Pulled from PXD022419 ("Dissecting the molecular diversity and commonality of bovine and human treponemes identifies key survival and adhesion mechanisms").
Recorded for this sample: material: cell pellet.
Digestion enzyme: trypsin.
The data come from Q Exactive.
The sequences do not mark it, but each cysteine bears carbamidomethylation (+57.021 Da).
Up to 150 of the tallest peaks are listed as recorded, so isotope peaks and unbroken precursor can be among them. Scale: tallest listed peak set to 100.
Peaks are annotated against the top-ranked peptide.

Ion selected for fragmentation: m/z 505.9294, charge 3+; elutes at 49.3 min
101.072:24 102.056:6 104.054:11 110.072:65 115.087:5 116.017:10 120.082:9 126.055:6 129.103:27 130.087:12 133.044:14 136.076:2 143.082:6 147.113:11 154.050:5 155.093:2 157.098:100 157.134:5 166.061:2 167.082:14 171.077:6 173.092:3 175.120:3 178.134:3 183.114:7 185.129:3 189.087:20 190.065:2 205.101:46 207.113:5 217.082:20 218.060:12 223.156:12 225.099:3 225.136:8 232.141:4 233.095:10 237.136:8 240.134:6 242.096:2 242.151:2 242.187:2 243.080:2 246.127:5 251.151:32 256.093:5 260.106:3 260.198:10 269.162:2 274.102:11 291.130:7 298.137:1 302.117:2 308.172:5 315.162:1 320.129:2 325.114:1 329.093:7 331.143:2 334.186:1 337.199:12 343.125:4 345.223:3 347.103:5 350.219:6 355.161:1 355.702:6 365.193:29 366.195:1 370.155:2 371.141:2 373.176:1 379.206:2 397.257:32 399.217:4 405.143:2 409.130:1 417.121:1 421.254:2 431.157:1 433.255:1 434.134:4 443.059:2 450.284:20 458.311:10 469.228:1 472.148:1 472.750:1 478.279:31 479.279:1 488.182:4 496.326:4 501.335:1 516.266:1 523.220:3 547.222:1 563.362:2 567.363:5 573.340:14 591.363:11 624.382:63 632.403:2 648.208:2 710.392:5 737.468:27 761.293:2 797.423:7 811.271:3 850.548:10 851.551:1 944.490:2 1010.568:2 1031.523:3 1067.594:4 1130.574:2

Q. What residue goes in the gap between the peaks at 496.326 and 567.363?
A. Measured gap 71.037 versus residue mass 71.037: a match to alanine (A).

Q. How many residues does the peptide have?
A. It has 14 residues.

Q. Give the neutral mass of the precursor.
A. The expression (m/z − 1.00728) × 3 evaluates to 1514.766 Da.

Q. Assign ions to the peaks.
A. 147.11 (y_1 +K), 260.20 (y_2 +L), 397.26 (y_3 +H), 496.33 (y_4 +V), 567.36 (y_5 +A), 624.38 (y_6 +G), 737.47 (y_7 +L), 850.55 (y_8 +L), 1067.59 (y_10 +GC), 233.10 (b_2 +TM), 320.13 (b_3 +S), 129.10 (y_1-18), 130.09 (y_1-17), 242.19 (y_2-18), 302.12 (b_3-18), 431.16 (b_4-18), 488.18 (b_5-18), 648.21 (b_6-18), 761.29 (b_7-18), 205.10 (a_2), 242.15 (int(LGA)), 256.09 (int(SEG-18)), 274.10 (int(SEG)), 308.17 (int(AVH)), 329.09 (int(EGC-18)), 331.14 (int(GCL)), 347.10 (int(EGC)), 350.22 (int(VHL)), 365.19 (int(GAVH)), 405.14 (int(MSEG)), 421.25 (int(AVHL)), 434.13 (int(SEGC)), 102.06 (imm. E), 104.05 (imm. M), 110.07 (imm. H), 133.04 (imm. C(cam)), 366.20 (int(GAVH) 13C), 851.55 (y_8 13C)

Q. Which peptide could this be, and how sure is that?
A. TMSEGCLLGAVHLK (prob. 0.99)
Another precursor seems to contribute: QMQVSFSHDLLGR (3+), giving 175.12 (y_1), 232.14 (y_2), 260.11 (b_2), 345.22 (y_3), 458.31 (y_4), 573.34 (y_5), 710.39 (y_6), 797.42 (y_7), 944.49 (y_8), 1031.52 (y_9)